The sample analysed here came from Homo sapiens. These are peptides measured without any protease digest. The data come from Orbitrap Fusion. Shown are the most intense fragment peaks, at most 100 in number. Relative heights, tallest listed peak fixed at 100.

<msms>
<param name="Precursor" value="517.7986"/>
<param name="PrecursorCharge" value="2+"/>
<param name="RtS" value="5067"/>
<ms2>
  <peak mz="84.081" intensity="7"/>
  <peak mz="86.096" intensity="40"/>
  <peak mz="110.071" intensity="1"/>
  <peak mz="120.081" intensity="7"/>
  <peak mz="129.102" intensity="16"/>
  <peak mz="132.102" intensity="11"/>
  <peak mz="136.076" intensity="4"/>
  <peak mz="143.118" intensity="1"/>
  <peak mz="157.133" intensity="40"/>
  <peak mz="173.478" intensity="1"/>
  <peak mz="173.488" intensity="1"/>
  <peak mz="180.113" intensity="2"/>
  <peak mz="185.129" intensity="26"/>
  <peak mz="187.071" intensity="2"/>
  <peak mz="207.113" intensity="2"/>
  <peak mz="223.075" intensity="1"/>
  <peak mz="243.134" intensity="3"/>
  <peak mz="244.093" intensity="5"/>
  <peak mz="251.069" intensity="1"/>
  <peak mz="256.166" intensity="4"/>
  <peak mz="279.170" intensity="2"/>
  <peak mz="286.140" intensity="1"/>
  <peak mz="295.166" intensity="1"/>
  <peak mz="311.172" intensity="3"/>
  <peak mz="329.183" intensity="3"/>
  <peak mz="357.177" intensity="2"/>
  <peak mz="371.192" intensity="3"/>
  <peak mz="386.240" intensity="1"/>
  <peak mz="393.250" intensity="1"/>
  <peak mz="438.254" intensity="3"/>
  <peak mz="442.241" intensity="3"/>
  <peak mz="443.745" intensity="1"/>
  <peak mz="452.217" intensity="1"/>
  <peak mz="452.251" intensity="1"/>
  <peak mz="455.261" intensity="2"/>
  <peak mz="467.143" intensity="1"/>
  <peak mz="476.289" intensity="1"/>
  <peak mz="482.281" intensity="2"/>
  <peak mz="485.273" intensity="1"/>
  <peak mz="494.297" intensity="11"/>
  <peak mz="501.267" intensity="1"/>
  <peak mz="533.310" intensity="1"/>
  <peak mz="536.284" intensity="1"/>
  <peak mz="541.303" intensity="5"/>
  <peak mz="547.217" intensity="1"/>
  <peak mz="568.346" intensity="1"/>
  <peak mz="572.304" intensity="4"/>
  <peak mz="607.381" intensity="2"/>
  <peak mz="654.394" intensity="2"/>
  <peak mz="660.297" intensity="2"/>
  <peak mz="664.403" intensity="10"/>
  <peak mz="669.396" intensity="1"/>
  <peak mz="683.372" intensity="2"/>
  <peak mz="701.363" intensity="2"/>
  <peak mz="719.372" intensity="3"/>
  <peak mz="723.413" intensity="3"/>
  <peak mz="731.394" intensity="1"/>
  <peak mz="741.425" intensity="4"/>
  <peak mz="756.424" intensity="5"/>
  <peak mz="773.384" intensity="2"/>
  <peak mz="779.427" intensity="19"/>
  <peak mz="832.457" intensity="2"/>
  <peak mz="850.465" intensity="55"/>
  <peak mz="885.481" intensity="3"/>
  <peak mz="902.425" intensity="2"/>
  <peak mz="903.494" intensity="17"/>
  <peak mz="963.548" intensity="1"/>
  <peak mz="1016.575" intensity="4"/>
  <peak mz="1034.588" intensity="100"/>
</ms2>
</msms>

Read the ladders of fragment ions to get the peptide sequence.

Precursor m/z 517.7986, charge 2+, neutral mass 1033.583 Da.

y-ion ladder, read starting at the C-terminus, from H2O plus a proton (19.018):
y1 132.102: +113.084 = L/I
y2 279.170: +147.068 = F
y4 494.297: +215.127 = maybe K + S; order not shown
y5 607.381: +113.084 = L/I
y6 664.403: +57.022 = G
y7 779.427: +115.024 = D
y8 850.465: +71.038 = A
y9 963.548: +113.083 = L/I
End of the y ladder to MH+: 71.04 = A

b ladder as read from the N-terminus, with a proton (1.007) as the base:
b2 185.129: +184.122 = maybe A + L/I; order not shown
b3 256.166: +71.037 = A
b4 371.192: +115.026 = D
b6 541.303: +170.111 = maybe A + V, or G + L/I; order not shown
b7 669.396: +128.093 = K
b8 756.424: +87.028 = S
b9 903.494: +147.070 = F
Mass difference, last b ion to MH+ minus H2O: 113.09 = L/I

Peptide: ALADGIKSFL | calculated mass: 1033.581 Da. Telling L from I takes more than these masses.

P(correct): 99%
Ions assigned:
- y1, 132.102
- y2, 279.170
- y4, 494.297
- y5, 607.381
- y6, 664.403
- y7, 779.427
- y8, 850.465
- y9, 963.548
- y9^2+, 482.281
- b2, 185.129
- b3, 256.166
- b4, 371.192
- b6, 541.303
- b7, 669.396
- b8, 756.424
- b9, 903.494
- b9^2+, 452.251
- y4-H2O, 476.289
- y8-H2O, 832.457
- b9-H2O, 885.481
- a2, 157.133
- prec, 1034.588
- int. AD, 187.071
- int. ADG, 244.093
- int. DGI, 286.140
- int. LADG, 357.177
- int. GIKS, 386.240
- imm K-NH3, 84.081
- imm L/I, 86.096
- imm F, 120.081